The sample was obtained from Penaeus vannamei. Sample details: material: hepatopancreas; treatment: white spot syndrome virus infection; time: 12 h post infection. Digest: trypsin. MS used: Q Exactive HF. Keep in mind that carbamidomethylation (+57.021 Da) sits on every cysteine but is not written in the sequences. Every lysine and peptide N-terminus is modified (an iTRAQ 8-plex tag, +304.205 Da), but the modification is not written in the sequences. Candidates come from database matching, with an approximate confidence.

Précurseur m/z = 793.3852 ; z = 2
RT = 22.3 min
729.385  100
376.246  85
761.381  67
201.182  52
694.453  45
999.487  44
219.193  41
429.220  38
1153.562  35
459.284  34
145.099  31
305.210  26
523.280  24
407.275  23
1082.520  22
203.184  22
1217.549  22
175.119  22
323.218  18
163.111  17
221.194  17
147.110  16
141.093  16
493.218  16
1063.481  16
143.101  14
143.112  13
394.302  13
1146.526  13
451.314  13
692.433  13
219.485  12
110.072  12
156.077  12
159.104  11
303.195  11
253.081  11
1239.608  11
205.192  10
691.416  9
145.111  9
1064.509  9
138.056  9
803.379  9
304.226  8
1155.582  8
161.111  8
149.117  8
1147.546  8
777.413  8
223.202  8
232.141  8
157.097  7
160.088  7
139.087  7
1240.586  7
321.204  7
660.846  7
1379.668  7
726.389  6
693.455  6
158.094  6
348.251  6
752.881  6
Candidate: AM[+15.9949]PVGTTDNM[+15.9949]GR [0.90]
Monoisotopic mass: 1584.7543 Da
Error: +1.0 ppm
Protein match: Basement membrane-specific heparan sulfate proteoglycan core protein (C7M84_024880, A0A3R7MHL2)
Position in protein: 29-40
Order taken from the database: P3-D8, N9-M10
Ions assigned: 158.094 is y1-NH3, 175.119 is y1, 232.141 is y2, 305.210 is tag ion, 348.251 is a1, 376.246 is b1, 429.220 is y4-CH4SO, 459.284 is b2-CH4SO, 493.218 is y4, 523.280 is b2, 761.381 is precursor-CH4SO 2+, 999.487 is y10-CH4SO, 1063.481 is y10, 1146.526 is y11-CH4SO